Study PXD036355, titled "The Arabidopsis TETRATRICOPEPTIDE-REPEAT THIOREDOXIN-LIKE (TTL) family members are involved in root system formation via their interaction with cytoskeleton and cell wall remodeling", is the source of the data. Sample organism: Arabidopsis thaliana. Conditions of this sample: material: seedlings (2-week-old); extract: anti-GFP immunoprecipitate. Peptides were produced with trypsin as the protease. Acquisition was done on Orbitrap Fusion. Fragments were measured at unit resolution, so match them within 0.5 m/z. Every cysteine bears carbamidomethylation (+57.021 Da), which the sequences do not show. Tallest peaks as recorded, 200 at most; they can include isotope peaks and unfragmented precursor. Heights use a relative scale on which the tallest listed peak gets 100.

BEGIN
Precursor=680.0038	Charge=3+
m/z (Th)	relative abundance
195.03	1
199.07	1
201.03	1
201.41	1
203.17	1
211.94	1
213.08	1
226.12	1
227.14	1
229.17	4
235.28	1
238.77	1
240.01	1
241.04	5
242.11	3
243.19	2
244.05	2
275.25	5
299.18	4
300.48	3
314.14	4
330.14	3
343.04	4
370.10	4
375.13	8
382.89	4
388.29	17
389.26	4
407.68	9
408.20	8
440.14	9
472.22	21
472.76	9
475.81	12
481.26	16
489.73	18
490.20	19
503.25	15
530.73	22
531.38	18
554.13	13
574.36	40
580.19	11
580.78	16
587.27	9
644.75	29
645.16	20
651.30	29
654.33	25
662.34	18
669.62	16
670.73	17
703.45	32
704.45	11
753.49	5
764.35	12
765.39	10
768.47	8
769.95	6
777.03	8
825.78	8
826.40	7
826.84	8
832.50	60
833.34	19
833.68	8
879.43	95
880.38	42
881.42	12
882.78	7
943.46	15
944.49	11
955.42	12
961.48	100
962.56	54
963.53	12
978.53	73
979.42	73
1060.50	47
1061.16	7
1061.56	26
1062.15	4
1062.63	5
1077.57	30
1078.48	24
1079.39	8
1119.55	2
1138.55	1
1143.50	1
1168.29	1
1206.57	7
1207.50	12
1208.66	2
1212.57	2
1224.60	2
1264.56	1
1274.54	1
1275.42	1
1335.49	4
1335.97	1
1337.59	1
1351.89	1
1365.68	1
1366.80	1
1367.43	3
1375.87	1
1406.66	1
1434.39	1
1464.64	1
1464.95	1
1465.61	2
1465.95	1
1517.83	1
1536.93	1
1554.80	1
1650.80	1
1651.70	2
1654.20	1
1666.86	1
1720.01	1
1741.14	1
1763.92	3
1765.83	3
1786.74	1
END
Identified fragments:
- y2+ +KK, 275.25
- y3+ +L, 388.29
- y4+ +D, 503.25
- y5+ +A, 574.36
- y6+ +E, 703.45
- y7+ +E, 832.50
- y8+ +E, 961.48
- y9+ +V, 1060.50
- y10++ +V, 580.78
- b5+, 651.30
- b6+ +L, 764.35
- b6++, 382.89
- b7+ +D, 879.43
- b7++, 440.14
- b8+ +V, 978.53
- b8++, 490.20
- b9+ +V, 1077.57
- b10+ +E, 1206.57
- b12+ +EE, 1464.64
- b13++ +A, 768.47
- b14++ +D, 825.78
- b15+ +L, 1763.92
- b15++, 882.78
- y8-H2O+, 943.46
- y6+ isotope, 704.45
- y7+ isotope, 833.34
- b7+ isotope, 880.38
- y8-H2O+ isotope, 944.49
- y8+ isotope, 962.56
- b9+ isotope, 1078.48
Top hit: YRSEDLDVVEEEADLKK
Match confidence: 0.99
Modifications: none; Calculated mass: 2036.9902 Da; Share of listed intensity explained: 57%; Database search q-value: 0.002; Observed mass: 2036.990 Da; Order not shown by the fragments: Y1-D5